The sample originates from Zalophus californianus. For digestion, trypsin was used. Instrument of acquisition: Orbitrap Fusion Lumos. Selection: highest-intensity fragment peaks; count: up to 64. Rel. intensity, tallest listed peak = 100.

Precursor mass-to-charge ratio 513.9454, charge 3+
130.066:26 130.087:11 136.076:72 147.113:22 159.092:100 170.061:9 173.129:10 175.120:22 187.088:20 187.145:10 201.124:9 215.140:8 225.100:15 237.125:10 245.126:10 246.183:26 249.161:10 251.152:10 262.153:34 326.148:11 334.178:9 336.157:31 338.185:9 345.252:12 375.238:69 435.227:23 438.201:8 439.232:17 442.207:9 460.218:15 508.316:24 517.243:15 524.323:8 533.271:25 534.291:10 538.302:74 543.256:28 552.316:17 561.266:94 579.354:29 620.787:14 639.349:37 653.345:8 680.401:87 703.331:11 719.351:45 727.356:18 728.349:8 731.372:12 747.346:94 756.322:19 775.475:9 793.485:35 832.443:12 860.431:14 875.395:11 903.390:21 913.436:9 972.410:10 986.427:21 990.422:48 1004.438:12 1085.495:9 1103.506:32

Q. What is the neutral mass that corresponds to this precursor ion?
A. The neutral mass is 1538.814 Da, from (m/z − 1.00728) × 3.

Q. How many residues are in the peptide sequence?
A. 13 amino acid residues.

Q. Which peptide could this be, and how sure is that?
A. RESSTWLTAYVVK
P(correct): 0.99

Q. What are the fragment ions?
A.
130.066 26 ?
130.087 11 y(1)-NH3
136.076 72 Y immonium
147.113 22 y(1)
159.092 100 W immonium
170.061 9 ?
173.129 10 y(3)^2+
175.120 22 ?
187.088 20 ?
187.145 10 internal LT-CO
201.124 9 ?
215.140 8 internal LT
225.100 15 ?
237.125 10 ?
245.126 10 ?
246.183 26 y(2)
249.161 10 ?
251.152 10 ?
262.153 34 ?
326.148 11 ?
334.178 9 internal AYV
336.157 31 internal TAY
338.185 9 ?
345.252 12 y(3)
375.238 69 ?
435.227 23 internal TAYV
438.201 8 ?
439.232 17 ?
442.207 9 b(4)-H2O
460.218 15 b(4)
508.316 24 y(4)
517.243 15 ?
524.323 8 ?
533.271 25 a(5)
534.291 10 ?
538.302 74 ?
543.256 28 b(5)-H2O
552.316 17 ?
561.266 94 b(5)
579.354 29 y(5)
620.787 14 ?
639.349 37 ?
653.345 8 ?
680.401 87 y(6)
703.331 11 ?
719.351 45 a(6)
727.356 18 ?
728.349 8 ?
731.372 12 ?
747.346 94 b(6)
756.322 19 ?
775.475 9 y(7)-H2O
793.485 35 y(7)
832.443 12 ?
860.431 14 b(7)
875.395 11 ?
903.390 21 ?
913.436 9 ?
972.410 10 ?
986.427 21 ?
990.422 48 ?
1004.438 12 ?
1085.495 9 ?
1103.506 32 ?